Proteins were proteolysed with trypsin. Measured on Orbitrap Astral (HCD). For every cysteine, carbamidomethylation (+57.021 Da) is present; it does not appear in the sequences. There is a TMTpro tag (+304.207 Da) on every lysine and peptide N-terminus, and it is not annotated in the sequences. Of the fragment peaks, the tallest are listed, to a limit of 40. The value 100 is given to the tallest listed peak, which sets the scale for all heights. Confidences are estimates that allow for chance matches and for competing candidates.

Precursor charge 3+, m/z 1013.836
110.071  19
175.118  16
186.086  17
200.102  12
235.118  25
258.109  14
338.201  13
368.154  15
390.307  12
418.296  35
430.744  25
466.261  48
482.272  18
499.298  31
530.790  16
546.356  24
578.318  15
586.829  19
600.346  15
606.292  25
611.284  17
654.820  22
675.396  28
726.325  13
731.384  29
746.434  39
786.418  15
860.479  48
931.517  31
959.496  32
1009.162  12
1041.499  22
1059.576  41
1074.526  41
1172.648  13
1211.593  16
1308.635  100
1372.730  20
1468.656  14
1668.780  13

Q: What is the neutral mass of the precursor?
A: From (m/z − 1.00728) × 3 we get 3038.486 Da.

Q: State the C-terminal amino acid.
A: R = arginine.

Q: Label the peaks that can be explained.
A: 175.12 = y1 +R, 499.30 = y4 +PVQ, 600.35 = y5 +T, 731.38 = y6 +M, 959.50 = y8 +VE, 1074.53 = y9 +D, 1211.59 = y10 +H, 606.29 = y10(2+), 1308.64 = y11 +P, 654.82 = y11(2+), 1468.66 = y12 +C, 418.30 = b1 +L, 546.36 = b2 +Q, 675.40 = b3 +E, 746.43 = b4 +A, 860.48 = b5 +N, 931.52 = b6 +A, 1059.58 = b7 +Q, 1172.65 = b8 +L, 1372.73 = b10 +AE, 482.27 = y4-17, 726.33 = y12-17(2+), 390.31 = a1, 186.09 = int AN, 200.10 = int AQ, 235.12 = int PH, 258.11 = int QE, 110.07 = immonium H

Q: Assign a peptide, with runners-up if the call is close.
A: LQEANAQLAEQACPHDVEMTPVQR
Posterior probability: 0.99

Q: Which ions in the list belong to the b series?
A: b1, b2, b3, b4, b5, b6, b7, b8 and b10.